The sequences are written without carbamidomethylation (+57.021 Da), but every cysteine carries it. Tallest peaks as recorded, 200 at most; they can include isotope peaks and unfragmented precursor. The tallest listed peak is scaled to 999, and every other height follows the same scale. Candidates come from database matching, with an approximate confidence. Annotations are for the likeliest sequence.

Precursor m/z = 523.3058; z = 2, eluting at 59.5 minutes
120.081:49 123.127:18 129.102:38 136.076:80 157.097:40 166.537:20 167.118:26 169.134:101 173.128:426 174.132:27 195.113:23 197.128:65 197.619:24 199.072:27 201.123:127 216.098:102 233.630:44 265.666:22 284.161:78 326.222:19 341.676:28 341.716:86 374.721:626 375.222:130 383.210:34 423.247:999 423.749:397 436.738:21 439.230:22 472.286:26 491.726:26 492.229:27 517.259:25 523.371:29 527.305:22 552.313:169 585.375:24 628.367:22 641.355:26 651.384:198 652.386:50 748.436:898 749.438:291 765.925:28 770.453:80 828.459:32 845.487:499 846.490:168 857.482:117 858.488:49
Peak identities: 439.23 y3; 552.31 y4; 651.38 y5; 748.44 y6; 374.72 y6(2+); 845.49 y7; 423.25 y7(2+); 201.12 b2; 828.46 y7-17; 173.13 a2; 167.12 internal-PP-28; 169.13 internal-VP-28; 195.11 internal-PP; 197.13 internal-VP; 136.08 immonium Y; 174.13 a2 iso1; 375.22 y6(2+) iso1; 423.75 y7(2+) iso1; 652.39 y5 iso1; 749.44 y6 iso1; 846.49 y7 iso1
Candidate: TVPPVIRTY (confident)
Mods: none
Formula: C49H80N12O13
Theoretical neutral mass: 1044.5968 Da
Backbone bonds with an ion: 5 of 8
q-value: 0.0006
From protein: Succinate dehydrogenase [ubiquinone] flavoprotein subunit, mitochondrial (LOC113493067, A0A7E5VEH7)
Protein positions: 648-656

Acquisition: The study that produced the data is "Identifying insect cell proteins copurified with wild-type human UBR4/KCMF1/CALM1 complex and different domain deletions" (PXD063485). Organism(s): Trichoplusia ni. Sample details: strain: High Five cells; material: purified recombinant human UBR4/KCMF1/CALM1 complex with copurified insect proteins; extract: HisTrap affinity and size-exclusion purification. The sample was digested using trypsin. MS instrument: Orbitrap Exploris 480 | fragmentation: HCD.